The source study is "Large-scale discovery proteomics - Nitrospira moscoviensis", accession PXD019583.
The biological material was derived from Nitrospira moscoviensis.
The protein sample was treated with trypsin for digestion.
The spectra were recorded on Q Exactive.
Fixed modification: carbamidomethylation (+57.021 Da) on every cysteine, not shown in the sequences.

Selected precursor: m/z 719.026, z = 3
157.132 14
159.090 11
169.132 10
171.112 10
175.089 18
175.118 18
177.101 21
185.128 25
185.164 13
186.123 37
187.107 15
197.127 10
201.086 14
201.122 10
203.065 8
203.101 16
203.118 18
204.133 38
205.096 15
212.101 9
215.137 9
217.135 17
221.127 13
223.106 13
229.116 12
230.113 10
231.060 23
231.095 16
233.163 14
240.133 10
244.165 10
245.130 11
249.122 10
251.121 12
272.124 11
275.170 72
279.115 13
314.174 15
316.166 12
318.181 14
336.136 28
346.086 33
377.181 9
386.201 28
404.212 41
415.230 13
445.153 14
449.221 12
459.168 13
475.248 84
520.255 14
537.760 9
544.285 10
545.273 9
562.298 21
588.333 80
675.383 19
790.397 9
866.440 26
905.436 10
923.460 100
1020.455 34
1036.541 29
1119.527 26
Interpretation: GKQTFIDDDVLGFMLAEAGK
Confidence in the match: very high, 99%
PTMs: none
Intensity explained: 82%
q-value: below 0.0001
Protein match: CRISPR-associated protein Cas7/Cst2/DevR (devR, A0A0K2GBH8)
Protein positions: 93-112
Protein's organism: Nitrospira moscoviensis
Observed mass: 2154.056 Da
Peak annotations: 923.460 -> y9+; 475.248 -> y5+; 588.333 -> y6+; 275.170 -> y3+; 404.212 -> y4+; 204.133 -> y2+; 186.123 -> b2+; 1020.455 -> b9+; 346.086 -> int(DDD); 1036.541 -> y10+; 336.136 -> int(GFM); 386.201 -> y4-H2O+; 1119.527 -> b10+; 866.440 -> y8+; 185.128 -> int(LA); 231.060 -> int(DD); 562.298 -> b5+; 177.101 -> int(GF-CO); 675.383 -> b6+; 217.135 -> int(ML-CO); 187.107 -> y2-NH3+; 205.096 -> int(GF); 201.086 -> int(AE); 157.132 -> int(LA-CO); 445.153 -> int(DDDV); 318.181 -> int(LGF); 459.168 -> int(IDDD); 279.115 -> int(FM); 415.230 -> b4+; 221.127 -> int(TF-CO); 251.121 -> int(FM-CO); 449.221 -> int(LGFM); 229.116 -> int(ID); 316.166 -> int(MLA); 245.130 -> int(ML); 272.124 -> int(AEA); 544.285 -> b5-H2O+; 249.122 -> int(TF); 171.112 -> int(LG); 201.122 -> int(ID-CO); 230.113 -> int(QT); 905.436 -> b8+; 212.101 -> int(QT-H2O); 377.181 -> int(QTF); 545.273 -> b5-NH3+; 203.065 -> int(DD-CO)